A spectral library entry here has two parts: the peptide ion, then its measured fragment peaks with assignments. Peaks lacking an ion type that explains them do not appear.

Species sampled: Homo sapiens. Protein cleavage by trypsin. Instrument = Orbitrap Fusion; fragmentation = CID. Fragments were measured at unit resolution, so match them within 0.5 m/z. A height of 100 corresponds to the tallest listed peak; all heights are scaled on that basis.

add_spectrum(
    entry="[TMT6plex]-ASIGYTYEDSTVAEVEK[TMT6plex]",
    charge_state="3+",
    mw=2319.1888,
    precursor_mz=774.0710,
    ions=[(376.34, 39, "y1"), (377.34, 6, "y1 iso1"), (505.43, 57, "y2"), (506.49, 9, "y2 iso1"), (604.43, 24, "y3"), (615.46, 8, "b9²⁺"), (700.60, 22, "b11-H2O²⁺"), (721.49, 13, "b5"), (733.14, 44, "y4"), (749.98, 100, "y11²⁺"), (794.43, 30, "b13²⁺ or a6"), (804.35, 36, "y5"), (805.47, 10, "y5 iso1"), (822.33, 7, "b6"), (850.01, 5, "b14-H2O²⁺"), (859.29, 55, "b14²⁺"), (908.50, 84, "b15²⁺"), (973.25, 11, "b16²⁺"), (985.40, 8, "b7"), (1516.75, 7, "b12")]
)
Probability: 99%